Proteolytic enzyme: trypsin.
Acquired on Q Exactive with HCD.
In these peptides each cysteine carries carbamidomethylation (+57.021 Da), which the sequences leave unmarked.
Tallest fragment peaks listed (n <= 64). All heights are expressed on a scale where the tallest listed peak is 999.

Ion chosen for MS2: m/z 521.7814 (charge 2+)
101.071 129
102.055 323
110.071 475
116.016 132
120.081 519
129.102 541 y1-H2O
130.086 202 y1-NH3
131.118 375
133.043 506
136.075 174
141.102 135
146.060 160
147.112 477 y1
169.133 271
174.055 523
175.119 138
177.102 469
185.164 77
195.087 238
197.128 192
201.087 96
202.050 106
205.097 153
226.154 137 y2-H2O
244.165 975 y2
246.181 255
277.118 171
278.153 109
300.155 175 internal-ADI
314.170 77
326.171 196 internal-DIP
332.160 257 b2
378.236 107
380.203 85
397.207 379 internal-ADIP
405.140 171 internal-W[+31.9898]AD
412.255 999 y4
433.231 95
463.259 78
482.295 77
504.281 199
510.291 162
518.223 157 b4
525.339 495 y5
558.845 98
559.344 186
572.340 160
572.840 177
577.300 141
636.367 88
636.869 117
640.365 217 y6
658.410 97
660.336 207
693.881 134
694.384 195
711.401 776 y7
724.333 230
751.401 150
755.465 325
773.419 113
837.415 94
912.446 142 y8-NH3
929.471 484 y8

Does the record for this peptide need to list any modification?
Yes, it carries dioxidation on W2.

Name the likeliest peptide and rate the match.
IW[+31.9898]ADIPAPK
Confidence: good

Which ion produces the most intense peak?
At m/z 412.255: y4, corresponding to the last 4 residues (PAPK), charge 1+.